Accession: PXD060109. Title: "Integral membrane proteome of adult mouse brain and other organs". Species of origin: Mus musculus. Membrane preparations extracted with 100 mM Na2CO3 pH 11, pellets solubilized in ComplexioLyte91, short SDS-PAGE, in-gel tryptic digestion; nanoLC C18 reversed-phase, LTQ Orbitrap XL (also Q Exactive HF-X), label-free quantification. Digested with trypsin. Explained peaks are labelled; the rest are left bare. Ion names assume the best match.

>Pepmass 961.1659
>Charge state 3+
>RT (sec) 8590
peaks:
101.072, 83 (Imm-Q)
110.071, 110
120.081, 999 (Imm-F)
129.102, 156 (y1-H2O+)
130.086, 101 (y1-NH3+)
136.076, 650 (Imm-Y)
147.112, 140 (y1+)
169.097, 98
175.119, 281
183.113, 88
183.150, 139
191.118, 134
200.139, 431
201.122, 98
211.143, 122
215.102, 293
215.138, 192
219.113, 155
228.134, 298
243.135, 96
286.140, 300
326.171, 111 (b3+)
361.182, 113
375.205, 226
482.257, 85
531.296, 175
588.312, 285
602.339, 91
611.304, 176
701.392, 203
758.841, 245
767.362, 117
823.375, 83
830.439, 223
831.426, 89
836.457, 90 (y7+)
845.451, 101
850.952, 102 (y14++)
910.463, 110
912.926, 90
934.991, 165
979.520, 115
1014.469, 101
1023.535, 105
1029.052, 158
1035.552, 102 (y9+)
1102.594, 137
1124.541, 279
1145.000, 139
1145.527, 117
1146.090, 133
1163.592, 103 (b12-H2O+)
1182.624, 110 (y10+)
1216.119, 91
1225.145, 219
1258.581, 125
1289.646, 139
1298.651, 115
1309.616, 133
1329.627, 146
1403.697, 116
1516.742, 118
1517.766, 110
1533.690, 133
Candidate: VPEATPLLDASSLEYLFAQGQYDLIK (60%)
Measured neutral mass: 2880.476 Da